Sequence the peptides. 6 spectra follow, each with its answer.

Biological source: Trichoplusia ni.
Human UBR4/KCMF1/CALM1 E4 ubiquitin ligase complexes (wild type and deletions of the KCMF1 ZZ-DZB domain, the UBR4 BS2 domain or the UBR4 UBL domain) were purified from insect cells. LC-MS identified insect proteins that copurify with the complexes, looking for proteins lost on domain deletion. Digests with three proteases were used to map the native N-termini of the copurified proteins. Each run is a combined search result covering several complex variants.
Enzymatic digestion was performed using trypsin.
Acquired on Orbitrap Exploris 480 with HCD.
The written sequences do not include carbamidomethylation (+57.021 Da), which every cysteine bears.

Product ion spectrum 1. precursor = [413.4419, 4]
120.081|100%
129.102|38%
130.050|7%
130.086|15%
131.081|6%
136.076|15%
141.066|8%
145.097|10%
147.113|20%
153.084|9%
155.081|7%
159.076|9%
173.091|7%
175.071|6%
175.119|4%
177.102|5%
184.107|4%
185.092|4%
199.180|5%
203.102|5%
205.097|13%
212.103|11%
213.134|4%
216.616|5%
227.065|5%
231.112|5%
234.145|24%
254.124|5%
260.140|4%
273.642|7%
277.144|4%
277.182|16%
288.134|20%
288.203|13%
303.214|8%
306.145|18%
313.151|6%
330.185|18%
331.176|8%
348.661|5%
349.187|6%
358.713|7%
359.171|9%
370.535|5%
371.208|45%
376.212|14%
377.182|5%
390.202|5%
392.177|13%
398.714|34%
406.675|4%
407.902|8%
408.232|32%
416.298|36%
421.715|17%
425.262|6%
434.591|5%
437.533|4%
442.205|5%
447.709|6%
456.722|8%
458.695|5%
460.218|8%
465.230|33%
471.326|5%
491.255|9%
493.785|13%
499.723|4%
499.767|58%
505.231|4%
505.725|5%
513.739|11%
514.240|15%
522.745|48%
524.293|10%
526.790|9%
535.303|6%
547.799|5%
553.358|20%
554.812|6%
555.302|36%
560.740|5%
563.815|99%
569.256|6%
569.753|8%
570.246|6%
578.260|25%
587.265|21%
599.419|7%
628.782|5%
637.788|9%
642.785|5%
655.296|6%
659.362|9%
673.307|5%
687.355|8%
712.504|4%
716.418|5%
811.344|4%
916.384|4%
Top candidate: FGTATEDSSNRNHSK
ID confidence: near certain
Monoisotopic mass: 1649.7394 Da
Error: -0.5 ppm
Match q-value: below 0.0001
Protein's organism: Trichoplusia ni
Fragment ions:
147.113  y1+
234.145  y2+
371.208  y3+
421.715  y7++
465.230  y8++
522.745  y9++
587.265  y10++
637.788  y11++
673.307  y12++
205.097  b2+
306.145  b3+
377.182  b4+
129.102  y1-H2O+
130.086  y1-NH3+
456.722  y8-NH3++
513.739  y9-H2O++
578.260  y10-H2O++
628.782  y11-H2O++
288.134  b3-H2O+
359.171  b4-H2O+
460.218  b5-H2O+
177.102  a2+
349.187  a4+
120.081  imm. F

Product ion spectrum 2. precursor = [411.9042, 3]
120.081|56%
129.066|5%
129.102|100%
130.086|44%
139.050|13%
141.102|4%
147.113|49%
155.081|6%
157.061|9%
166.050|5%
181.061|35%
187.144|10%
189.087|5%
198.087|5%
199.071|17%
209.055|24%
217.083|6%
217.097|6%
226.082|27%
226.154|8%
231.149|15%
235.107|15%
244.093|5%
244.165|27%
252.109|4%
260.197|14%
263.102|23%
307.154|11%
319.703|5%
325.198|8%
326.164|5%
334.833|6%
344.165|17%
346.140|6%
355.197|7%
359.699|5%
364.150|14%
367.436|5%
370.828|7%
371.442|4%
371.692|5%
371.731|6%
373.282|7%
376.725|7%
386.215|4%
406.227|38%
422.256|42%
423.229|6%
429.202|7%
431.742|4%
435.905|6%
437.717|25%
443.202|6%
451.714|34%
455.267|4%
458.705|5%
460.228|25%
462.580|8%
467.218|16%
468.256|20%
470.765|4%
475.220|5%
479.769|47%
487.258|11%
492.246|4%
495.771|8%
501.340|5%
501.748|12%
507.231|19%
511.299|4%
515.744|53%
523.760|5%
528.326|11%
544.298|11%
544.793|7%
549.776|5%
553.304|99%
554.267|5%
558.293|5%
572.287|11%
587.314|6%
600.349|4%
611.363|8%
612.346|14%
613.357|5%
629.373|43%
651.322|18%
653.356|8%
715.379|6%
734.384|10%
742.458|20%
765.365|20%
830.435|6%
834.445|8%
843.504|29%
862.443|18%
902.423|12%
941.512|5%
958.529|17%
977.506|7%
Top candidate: KFDTLTRQPK
ID confidence: near certain
Monoisotopic mass: 1232.6877 Da
Error: +2.5 ppm
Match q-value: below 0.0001
Protein's organism: Trichoplusia ni
Fragment ions:
147.113  y1+
244.165  y2+
528.326  y4+
629.373  y5+
742.458  y6+
371.731  y6++
843.504  y7+
422.256  y7++
958.529  y8+
479.769  y8++
553.304  y9++
492.246  b4+
431.742  b7++
495.771  b8++
544.298  b9++
129.102  y1-H2O+
130.086  y1-NH3+
226.154  y2-H2O+
355.197  y3-NH3+
511.299  y4-NH3+
611.363  y5-H2O+
612.346  y5-NH3+
941.512  y8-NH3+
470.765  y8-H2O++
544.793  y9-NH3++
475.220  b4-NH3+
587.314  b5-H2O+
423.229  b7-NH3++
487.258  b8-NH3++
406.227  precursor-NH3+++
189.087  internal DT-CO
199.071  internal DT-H2O
217.083  internal DT
235.107  internal FD-CO
263.102  internal FD
346.140  internal FDT-H2O
364.150  internal FDT
386.215  internal TRQ
120.081  imm. F

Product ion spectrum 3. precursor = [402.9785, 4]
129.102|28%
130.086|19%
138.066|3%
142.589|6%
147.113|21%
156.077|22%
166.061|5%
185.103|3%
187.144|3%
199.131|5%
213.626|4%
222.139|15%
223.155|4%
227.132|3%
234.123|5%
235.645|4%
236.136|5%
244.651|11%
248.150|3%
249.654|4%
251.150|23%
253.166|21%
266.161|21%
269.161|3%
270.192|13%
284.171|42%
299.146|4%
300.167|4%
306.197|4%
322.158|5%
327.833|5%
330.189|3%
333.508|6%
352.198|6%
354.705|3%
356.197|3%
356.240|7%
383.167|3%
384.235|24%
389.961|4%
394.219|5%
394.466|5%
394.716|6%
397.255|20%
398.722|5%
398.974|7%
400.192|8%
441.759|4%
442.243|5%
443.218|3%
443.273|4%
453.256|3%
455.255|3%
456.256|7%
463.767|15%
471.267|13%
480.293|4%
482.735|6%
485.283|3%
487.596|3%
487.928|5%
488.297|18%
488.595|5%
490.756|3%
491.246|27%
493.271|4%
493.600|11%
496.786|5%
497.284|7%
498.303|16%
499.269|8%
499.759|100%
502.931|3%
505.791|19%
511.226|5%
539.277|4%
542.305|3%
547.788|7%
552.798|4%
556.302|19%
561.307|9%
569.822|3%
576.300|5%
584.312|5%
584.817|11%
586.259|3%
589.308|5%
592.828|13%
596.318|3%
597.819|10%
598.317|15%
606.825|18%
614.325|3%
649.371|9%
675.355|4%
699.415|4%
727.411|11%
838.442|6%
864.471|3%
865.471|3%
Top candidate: LRNSQQRDLTLHK
ID confidence: near certain
Monoisotopic mass: 1607.8856 Da
Error: -0.4 ppm
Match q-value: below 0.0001
Protein's organism: Trichoplusia ni
Fragment ions:
147.113  y1+
284.171  y2+
142.589  y2++
397.255  y3+
199.131  y3++
498.303  y4+
249.654  y4++
306.197  y5++
441.759  y7++
505.791  y8++
569.822  y9++
499.269  y12+++
270.192  b2+
384.235  b3+
471.267  b4+
236.136  b4++
300.167  b5++
442.243  b7++
499.759  b8++
333.508  b8+++
556.302  b9++
606.825  b10++
129.102  y1-H2O+
130.086  y1-NH3+
266.161  y2-H2O+
480.293  y4-H2O+
354.705  y6-H2O++
496.786  y8-H2O++
561.307  y9-NH3++
253.166  b2-NH3+
453.256  b4-H2O+
227.132  b4-H2O++
865.471  b7-H2O+
490.756  b8-H2O++
491.246  b8-NH3++
547.788  b9-NH3++
597.819  b10-H2O++
598.317  b10-NH3++
356.240  a3+
443.273  a4+
398.722  precursor-NH3++++
223.155  internal LH-CO
251.150  internal LH
352.198  internal TLH
400.192  internal QRD
398.974  precursor-NH3++++ iso1

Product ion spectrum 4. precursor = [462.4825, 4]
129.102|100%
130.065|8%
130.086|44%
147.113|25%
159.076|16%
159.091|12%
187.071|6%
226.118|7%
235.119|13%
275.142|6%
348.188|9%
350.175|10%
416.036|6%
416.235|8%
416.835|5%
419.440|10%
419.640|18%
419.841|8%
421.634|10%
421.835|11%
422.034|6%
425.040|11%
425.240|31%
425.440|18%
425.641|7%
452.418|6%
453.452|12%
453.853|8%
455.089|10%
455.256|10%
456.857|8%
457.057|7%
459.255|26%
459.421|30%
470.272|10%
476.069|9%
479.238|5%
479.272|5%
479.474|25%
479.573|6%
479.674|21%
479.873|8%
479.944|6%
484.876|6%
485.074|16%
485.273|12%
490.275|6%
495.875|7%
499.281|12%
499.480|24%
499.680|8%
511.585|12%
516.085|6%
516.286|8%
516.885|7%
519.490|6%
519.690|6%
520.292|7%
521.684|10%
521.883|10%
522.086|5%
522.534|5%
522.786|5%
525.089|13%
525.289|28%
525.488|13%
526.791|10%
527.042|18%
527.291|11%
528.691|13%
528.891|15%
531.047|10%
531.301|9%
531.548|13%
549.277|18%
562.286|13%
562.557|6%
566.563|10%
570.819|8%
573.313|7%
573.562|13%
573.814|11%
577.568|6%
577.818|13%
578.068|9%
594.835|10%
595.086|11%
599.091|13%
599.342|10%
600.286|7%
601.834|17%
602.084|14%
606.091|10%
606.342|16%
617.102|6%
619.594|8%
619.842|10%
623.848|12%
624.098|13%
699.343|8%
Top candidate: DAKPHVNGDTLHVDSNK
ID confidence: very likely
Monoisotopic mass: 1845.8969 Da
Error: +2.1 ppm
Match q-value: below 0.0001
Protein's organism: Trichoplusia ni
Fragment ions:
147.113  y1+
348.188  y3+
562.286  y5+
699.343  y6+
350.175  y6++
600.286  y11++
479.238  y13+++
511.585  y14+++
187.071  b2+
549.277  b5+
275.142  b5++
129.102  y1-H2O+
130.086  y1-NH3+
159.076  a2+
479.573  y13+++ iso1

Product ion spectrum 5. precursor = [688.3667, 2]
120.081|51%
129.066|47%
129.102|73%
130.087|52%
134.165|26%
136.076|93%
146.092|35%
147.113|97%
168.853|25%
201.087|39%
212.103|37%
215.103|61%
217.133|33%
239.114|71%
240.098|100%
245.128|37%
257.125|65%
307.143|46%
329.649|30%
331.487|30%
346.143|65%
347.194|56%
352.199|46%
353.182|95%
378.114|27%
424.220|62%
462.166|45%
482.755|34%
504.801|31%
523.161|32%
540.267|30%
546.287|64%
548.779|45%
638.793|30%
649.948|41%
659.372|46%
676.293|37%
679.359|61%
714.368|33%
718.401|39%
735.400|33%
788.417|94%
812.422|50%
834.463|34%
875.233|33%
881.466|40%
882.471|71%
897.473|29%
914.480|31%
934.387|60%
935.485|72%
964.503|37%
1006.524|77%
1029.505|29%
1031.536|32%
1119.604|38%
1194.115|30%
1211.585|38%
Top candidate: QQIAFELAQAEK
ID confidence: near certain
Monoisotopic mass: 1374.7143 Da
Error: +3.3 ppm
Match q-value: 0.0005
Protein's organism: Trichoplusia ni
Fragment ions:
147.113  y1+
347.194  y3+
546.287  y5+
659.372  y6+
788.417  y7+
935.485  y8+
1006.524  y9+
1119.604  y10+
257.125  b2+
129.102  y1-H2O+
130.087  y1-NH3+
239.114  b2-H2O+
240.098  b2-NH3+
352.199  b3-H2O+
353.182  b3-NH3+
424.220  b4-NH3+
679.359  precursor-H2O++
201.087  internal AE
120.081  imm. F

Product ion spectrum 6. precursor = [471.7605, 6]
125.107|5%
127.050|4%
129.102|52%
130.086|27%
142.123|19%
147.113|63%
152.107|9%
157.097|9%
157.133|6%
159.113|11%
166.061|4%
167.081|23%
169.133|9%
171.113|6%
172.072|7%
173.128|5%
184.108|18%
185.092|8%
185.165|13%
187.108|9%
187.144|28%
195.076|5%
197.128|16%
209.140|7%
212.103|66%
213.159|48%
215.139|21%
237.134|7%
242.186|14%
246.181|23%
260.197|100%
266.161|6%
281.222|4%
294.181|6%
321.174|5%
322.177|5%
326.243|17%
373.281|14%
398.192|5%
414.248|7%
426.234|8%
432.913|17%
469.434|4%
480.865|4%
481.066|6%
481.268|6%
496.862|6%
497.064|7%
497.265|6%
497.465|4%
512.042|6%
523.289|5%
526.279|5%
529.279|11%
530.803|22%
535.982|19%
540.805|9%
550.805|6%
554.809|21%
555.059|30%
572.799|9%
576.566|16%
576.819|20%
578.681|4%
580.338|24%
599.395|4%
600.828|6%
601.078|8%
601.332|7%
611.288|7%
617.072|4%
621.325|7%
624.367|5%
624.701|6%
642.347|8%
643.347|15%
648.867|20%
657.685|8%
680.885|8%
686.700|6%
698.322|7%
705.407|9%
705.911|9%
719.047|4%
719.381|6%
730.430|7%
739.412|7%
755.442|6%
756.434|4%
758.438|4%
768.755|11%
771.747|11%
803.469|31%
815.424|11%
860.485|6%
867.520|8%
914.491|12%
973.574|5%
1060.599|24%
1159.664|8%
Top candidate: LTPNPSGNSSHKPVIHVSLSLREEVK
ID confidence: near certain
Monoisotopic mass: 2824.5195 Da
Error: -0.1 ppm
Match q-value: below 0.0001
Protein's organism: Trichoplusia ni
Fragment ions:
147.113  y1+
246.181  y2+
860.485  y7+
973.574  y8+
1060.599  y9+
530.803  y9++
1159.664  y10+
580.338  y10++
648.867  y11++
432.913  y11+++
705.407  y12++
803.469  y14++
535.982  y14+++
867.520  y15++
578.681  y15+++
624.367  y16+++
739.412  y20+++
215.139  b2+
426.234  b4+
523.289  b5+
129.102  y1-H2O+
130.086  y1-NH3+
643.347  y5-NH3+
322.177  y5-NH3++
755.442  y6-H2O+
197.128  b2-H2O+
294.181  b3-H2O+
187.144  a2+
624.701  y16+++ iso1
705.911  y12++ iso1